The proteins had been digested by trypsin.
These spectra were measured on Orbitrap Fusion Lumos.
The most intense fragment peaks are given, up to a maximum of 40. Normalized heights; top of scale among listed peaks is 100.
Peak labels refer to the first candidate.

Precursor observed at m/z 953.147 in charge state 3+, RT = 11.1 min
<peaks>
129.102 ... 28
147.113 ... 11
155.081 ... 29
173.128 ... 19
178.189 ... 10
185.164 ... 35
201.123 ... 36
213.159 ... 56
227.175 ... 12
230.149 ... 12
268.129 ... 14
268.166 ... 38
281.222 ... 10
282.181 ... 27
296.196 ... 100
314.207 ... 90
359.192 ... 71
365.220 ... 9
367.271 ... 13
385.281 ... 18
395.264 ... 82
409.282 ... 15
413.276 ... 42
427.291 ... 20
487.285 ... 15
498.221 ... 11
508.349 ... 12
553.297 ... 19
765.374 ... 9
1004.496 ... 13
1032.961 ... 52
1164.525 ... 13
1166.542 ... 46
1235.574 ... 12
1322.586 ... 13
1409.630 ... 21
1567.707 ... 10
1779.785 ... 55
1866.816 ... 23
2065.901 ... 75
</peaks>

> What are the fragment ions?
147.113 → y1
359.192 → y3
487.285 → y4
1004.496 → y10
1164.525 → y11
1235.574 → y12
1322.586 → y13
1409.630 → y14
1567.707 → y16
1779.785 → y18
1866.816 → y19
1032.961 → y21^2
1166.542 → y24^2
213.159 → b2
314.207 → b3
413.276 → b4
129.102 → y1-H2O
296.196 → b3-H2O
395.264 → b4-H2O
508.349 → b5-H2O
185.164 → a2
385.281 → a4
155.081 → internal-PG
173.128 → internal-VT-CO
201.123 → internal-VT
230.149 → internal-TK
268.166 → internal-LPG
365.220 → internal-PGLP
498.221 → internal-PTSPD
553.297 → internal-PGLPTS

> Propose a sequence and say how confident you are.
IVTVLPGLPTSPDSASSAC(cam)GNSSATKPDK
Match confidence: confident